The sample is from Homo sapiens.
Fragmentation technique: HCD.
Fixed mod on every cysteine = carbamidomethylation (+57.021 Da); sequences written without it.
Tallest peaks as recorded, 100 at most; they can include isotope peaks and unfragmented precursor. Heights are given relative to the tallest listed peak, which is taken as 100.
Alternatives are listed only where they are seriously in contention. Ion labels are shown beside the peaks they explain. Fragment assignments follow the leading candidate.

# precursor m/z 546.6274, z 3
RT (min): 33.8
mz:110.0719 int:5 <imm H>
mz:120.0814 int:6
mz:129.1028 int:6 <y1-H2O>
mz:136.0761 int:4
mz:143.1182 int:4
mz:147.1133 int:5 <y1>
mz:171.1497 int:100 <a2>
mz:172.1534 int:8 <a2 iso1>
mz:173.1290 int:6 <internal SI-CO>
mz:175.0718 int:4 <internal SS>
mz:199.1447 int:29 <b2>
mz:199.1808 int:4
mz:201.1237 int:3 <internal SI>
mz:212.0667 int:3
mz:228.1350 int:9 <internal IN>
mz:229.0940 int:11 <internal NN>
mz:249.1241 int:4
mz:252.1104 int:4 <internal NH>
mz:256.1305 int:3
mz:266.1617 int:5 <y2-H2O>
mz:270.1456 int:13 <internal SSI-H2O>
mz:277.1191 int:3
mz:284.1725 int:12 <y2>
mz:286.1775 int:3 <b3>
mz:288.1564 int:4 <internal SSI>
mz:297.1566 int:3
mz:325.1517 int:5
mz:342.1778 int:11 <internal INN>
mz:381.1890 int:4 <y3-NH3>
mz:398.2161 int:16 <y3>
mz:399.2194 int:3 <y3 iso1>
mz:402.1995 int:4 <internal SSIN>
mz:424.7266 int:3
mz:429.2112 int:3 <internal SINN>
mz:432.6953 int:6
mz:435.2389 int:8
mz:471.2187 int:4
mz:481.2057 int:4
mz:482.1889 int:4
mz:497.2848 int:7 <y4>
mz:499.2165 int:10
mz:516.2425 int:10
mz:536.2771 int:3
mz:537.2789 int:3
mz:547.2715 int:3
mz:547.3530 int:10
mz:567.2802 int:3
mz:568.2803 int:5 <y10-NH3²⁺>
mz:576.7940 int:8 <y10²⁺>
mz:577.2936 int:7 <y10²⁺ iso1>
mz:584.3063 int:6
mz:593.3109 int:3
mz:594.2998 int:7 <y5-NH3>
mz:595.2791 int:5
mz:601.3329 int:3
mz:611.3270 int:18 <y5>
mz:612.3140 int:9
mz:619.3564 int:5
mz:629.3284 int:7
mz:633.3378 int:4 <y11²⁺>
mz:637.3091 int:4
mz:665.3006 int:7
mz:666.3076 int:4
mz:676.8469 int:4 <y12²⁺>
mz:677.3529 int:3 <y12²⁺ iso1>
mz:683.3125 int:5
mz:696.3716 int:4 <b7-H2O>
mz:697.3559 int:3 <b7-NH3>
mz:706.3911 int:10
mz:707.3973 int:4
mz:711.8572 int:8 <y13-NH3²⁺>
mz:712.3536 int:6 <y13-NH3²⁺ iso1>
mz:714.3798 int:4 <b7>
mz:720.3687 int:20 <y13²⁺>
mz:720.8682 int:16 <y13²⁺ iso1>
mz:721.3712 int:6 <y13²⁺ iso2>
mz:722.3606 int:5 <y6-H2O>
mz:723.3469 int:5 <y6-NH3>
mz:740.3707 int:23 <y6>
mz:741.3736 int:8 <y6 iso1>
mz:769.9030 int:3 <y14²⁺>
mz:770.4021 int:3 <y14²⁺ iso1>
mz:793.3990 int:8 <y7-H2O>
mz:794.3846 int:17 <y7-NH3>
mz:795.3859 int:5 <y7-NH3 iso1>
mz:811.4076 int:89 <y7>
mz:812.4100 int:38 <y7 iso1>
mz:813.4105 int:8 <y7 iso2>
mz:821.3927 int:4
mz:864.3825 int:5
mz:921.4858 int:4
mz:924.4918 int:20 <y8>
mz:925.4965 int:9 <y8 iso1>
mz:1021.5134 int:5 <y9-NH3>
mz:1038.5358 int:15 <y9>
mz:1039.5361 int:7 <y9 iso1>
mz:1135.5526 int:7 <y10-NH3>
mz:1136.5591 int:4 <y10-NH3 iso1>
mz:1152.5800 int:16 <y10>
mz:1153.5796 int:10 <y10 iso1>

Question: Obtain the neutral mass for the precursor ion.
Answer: 1636.860 Da, calculated as (m/z − 1.00728) × 3.

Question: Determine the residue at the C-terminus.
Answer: Lysine (K)

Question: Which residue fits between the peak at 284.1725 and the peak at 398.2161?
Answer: The distance between the peaks is 114.0436, which fits the residue mass of asparagine (N), 114.0429.

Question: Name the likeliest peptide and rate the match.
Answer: VVSSINNIAENVNHK (confident)

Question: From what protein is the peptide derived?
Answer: Cobalamin binding intrinsic factor (CBLIF, P27352), residues 369 to 383.

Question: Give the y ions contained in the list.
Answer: y1, y2, y3, y4, y5, y6, y7, y8, y9, y10, y11, y12, y13 and y14.

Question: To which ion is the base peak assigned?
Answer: The ion at m/z 171.1497 is a2, corresponding to the first 2 residues (VV), charge 1+, minus CO.